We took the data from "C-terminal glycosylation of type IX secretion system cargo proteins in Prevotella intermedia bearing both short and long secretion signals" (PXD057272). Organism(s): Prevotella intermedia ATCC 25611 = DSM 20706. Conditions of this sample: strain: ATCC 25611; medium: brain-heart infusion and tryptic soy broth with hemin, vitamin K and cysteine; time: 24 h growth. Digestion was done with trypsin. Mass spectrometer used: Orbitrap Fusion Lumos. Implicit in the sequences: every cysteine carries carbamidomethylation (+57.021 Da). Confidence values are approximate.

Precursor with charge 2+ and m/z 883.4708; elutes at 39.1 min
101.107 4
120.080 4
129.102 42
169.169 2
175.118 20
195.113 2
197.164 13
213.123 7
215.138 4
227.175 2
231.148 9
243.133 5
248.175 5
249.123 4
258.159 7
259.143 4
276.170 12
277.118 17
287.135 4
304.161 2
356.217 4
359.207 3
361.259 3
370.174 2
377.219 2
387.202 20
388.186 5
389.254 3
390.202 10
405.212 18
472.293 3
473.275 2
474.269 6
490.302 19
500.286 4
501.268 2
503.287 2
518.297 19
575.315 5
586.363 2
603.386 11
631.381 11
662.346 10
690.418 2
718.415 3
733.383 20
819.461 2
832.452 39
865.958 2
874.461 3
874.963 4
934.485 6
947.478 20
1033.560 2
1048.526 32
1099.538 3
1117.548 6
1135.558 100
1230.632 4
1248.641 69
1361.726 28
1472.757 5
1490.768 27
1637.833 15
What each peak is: y1 +R 175.118, y2 +E 304.161, y4 +GI 474.269, y5 +T 575.315, y6 +S 662.346, y7 +A 733.383, y8 +V 832.452, y9 +D 947.478, y10 +T 1048.526, y11 +S 1135.558, y12 +L 1248.641, y13 +I 1361.726, y14 +E 1490.768, y15 +F 1637.833, b2 +KF 276.170, b3 +E 405.212, b4 +I 518.297, b5 +L 631.381, b6 +S 718.415, b7 +T 819.461, b8 +D 934.485, b9 +V 1033.560, y2-NH3 287.135, y11-H2O 1117.548, y12-H2O 1230.632, y14-H2O 1472.757, b2-H2O 258.159, b2-NH3 259.143, b3-H2O 387.202, b3-NH3 388.186, b4-H2O 500.286, b4-NH3 501.268, a1 101.107, a2 248.175, a3 377.219, a4 490.302, a5 603.386, a6 690.418, precursor-H2O²⁺ 874.461, precursor-NH3²⁺ 874.963, EI-CO internal 215.138, IL internal 227.175, EI internal 243.133, FE-CO internal 249.123, FE internal 277.118, EIL internal 356.217, FEI internal 390.202, FEIL internal 503.287, immonium F 120.080
Possible identities:
1. KFEILSTDVASTGIER (confidence 0.99)
Chemical formula: C77H128N20O27 | Calculated mass: 1764.9258 Da | Mass error: +0.7 ppm | Bond coverage: 14 of 15 | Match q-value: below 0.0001 | Precursor neutral mass: 1764.927 Da | Order taken from the database: G13-I14